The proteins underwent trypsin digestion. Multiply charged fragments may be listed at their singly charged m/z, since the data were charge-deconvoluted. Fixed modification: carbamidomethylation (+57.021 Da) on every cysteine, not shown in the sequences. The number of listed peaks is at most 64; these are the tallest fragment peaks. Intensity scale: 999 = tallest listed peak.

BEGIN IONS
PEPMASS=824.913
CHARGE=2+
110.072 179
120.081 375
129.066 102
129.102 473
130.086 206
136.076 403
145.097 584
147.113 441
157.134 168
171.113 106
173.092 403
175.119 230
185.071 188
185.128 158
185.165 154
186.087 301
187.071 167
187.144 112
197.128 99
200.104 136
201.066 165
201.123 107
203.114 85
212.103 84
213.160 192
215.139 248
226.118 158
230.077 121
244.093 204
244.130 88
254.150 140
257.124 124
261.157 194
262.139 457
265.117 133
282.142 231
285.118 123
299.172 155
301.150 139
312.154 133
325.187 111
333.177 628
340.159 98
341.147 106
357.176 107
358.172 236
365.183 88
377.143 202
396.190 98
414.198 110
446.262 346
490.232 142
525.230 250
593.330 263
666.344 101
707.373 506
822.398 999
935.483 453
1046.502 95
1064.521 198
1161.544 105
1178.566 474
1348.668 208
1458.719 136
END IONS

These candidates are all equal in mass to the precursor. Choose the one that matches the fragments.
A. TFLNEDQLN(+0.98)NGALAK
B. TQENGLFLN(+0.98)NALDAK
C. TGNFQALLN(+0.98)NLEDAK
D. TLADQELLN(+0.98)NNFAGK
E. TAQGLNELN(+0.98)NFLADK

TAQGLNELN(+0.98)NFLADK, listed as E. The b and y ions that match come to 1 for A, 3 for B, 2 for C, 2 for D and 14 for E.

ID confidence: fairly confident, 95%
What each peak is: 120.081: Imm-F | 129.102: y(1)-H2O | 130.086: y(1)-NH3 | 145.097: a(2) | 147.113: y(1) | 157.134: int. LA-CO | 171.113: int. GL | 173.092: b(2) | 185.128: int. LA | 186.087: int. QG | 187.071: int. AD | 200.104: int. AQ | 230.077: int. N(+0.98)N | 244.093: int. NE | 244.130: y(2)-H2O | 257.124: int. AQG | 262.139: y(2) | 299.172: int. QGL | 301.150: b(3) | 333.177: y(3) | 340.159: b(4)-H2O | 341.147: b(4)-NH3 | 357.176: int. LNE | 358.172: b(4) | 377.143: int. N(+0.98)NF | 414.198: int. GLNE | 446.262: y(4) | 490.232: int. LN(+0.98)NF | 593.330: y(5) | 707.373: y(6) | 822.398: y(7) | 935.483: y(8) | 1064.521: y(9) | 1161.544: y(10)-NH3 | 1178.566: y(10) | 1348.668: y(12) | 1458.719: y(13)-H2O